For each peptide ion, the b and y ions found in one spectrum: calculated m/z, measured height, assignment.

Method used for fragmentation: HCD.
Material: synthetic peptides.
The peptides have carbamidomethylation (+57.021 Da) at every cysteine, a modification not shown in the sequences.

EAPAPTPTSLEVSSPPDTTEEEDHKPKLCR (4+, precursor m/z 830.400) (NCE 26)
175.119	10	y1
201.087	13	b2
298.140	14	b3
369.177	15	b4
448.234	15	y3
466.230	6	b5
469.771	10	y7^2
548.267	11	y13^3
567.277	9	b6
651.311	95	y16^3
673.381	24	y5
680.321	11	y17^3
765.378	12	b8
771.372	7	y12^2
821.896	43	y13^2
852.410	8	b9
927.936	39	y15^2
938.535	17	y7
965.494	11	b10
976.463	100	y16^2
1019.979	23	y17^2
1063.495	41	y18^2
1094.536	26	b11

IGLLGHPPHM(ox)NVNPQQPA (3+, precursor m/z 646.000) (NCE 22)
171.113	1	b2
187.108	72	y2
284.197	1	b3
315.166	3	y3
397.281	1	b4
540.278	1	y5
591.361	4	b6
641.840	2	b12^2
698.861	24	b13^2
747.388	2	b14^2
770.360	1	y14^2
811.417	25	b15^2
826.902	1	y15^2
867.432	7	y8
875.446	100	b16^2
922.526	1	b9
1282.672	2	b12
1396.715	5	b13

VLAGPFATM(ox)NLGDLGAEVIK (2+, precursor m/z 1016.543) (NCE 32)
147.113	36	y1
213.160	60	b2
260.197	51	y2
284.197	14	b3
341.218	17	b4
359.265	34	y3
438.271	2	b5
488.308	28	y4
559.345	16	y5
585.340	13	b6
616.366	57	y6
656.377	10	b7
724.377	4	y14^2
729.451	59	y7
757.424	4	b8
844.477	20	y8
846.437	34	y16^2
874.948	12	y17^2
901.499	100	y9
904.460	4	b9
910.467	5	y18^2
1014.583	27	y10
1128.626	42	y11
1131.587	5	b11
1275.661	25	y12
1303.635	4	b13
1376.709	44	y13
1447.746	27	y14
1594.815	5	y15
1691.867	6	y16
1748.889	3	y17
1819.926	3	y18

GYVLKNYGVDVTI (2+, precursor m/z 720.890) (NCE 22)
132.102	5	y1
221.092	13	b2
233.150	100	y2
320.160	25	b3
332.218	5	y3
433.245	9	b4
447.245	9	y4
448.237	2	b8^2
497.771	2	b9^2
546.313	1	y5
555.285	49	b10^2
561.340	3	b5
603.335	4	y6
604.819	23	b11^2
610.848	4	y11^2
655.343	56	b12^2
675.382	6	b6
766.398	2	y7
838.446	8	b7
880.441	2	y8
895.467	4	b8
994.536	23	b9
1008.536	7	y9
1109.563	32	b10
1121.620	7	y10
1208.631	38	b11
1220.688	2	y11
1309.679	2	b12

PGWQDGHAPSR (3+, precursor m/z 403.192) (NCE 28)
155.081	14	b2
175.119	11	y1
180.106	3	y3^2
215.624	2	y4^2
262.151	3	y2
284.154	16	y5^2
312.664	33	y6^2
341.161	5	b3
359.204	98	y3
370.178	7	y7^2
389.667	50	b7^2
430.241	77	y4
434.207	17	y8^2
469.219	8	b4
527.247	24	y9^2
555.757	100	y10^2
567.300	10	y5
584.246	13	b5
624.321	16	y6
641.268	7	b6
739.348	27	y7
778.327	4	b7
849.364	2	b8
867.407	17	y8

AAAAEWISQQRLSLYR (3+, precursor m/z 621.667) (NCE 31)
143.081	30	b2
175.119	17	y1
214.119	23	b3
285.156	6	b4
338.182	1	y2
404.245	1	y6^2
414.198	3	b5
451.266	1	y3
532.304	6	y8^2
538.298	3	y4
575.820	42	y9^2
600.278	3	b6
632.362	51	y10^2
651.382	3	y5
663.352	1	b12^2
706.868	1	b13^2
725.402	100	y11^2
763.410	1	b14^2
789.923	79	y12^2
825.442	65	y13^2
860.960	59	y14^2
896.479	6	y15^2

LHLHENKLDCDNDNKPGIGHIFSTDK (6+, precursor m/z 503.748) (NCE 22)
147.113	16	y1
251.150	35	b2
262.140	2	y2
299.148	3	y5^2
315.672	5	b5^2
355.690	17	y6^2
363.187	3	y3
364.234	3	b3
367.533	13	b9^3
372.693	1	b6^2
391.208	58	y11^3
420.877	4	b10^3
424.219	1	y7^2
433.907	2	y12^3
436.741	4	b7^2
450.219	26	y4
452.730	3	y8^2
459.219	24	b11^3
471.921	78	y13^3
493.283	4	b8^2
497.233	11	b12^3
509.272	8	y9^2
510.263	16	y14^3
535.576	54	b13^3
537.783	9	y10^2
548.278	20	y15^3
550.796	5	b9^2
586.309	100	y11^2
586.620	5	y16^3
597.288	32	y5
630.811	4	b10^2
639.964	7	y17^3
678.306	1	y18^3
688.325	3	b11^2
710.372	5	y6
724.348	8	b19^3
745.346	3	b12^2
770.034	6	b20^3
802.860	8	b13^2
859.881	3	b14^2
904.452	1	y8

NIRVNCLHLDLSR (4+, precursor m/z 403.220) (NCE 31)
131.579	1	y2^2
175.119	33	y1
188.121	4	y3^2
228.134	2	b2
262.151	94	y2
338.511	3	y8^3
370.706	78	y6^2
375.235	61	y3
384.235	3	b3
427.248	28	y7^2
450.243	8	b11^3
461.582	74	y11^3
483.304	6	b4
490.262	81	y4
499.277	44	y12^3
507.263	32	y8^2
564.285	21	y9^2
603.346	100	y5
613.819	6	y10^2
740.405	53	y6
853.489	6	y7

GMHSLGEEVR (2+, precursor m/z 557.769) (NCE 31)
175.119	15	y1
274.187	24	y2
326.128	34	b3
403.230	4	y3
413.160	16	b4
463.738	100	y8^2
526.244	6	b5
529.258	8	y9^2
532.273	6	y4
583.266	3	b6
589.294	37	y5
702.378	31	y6
712.308	3	b7
789.410	83	y7
841.351	6	b8
926.469	13	y8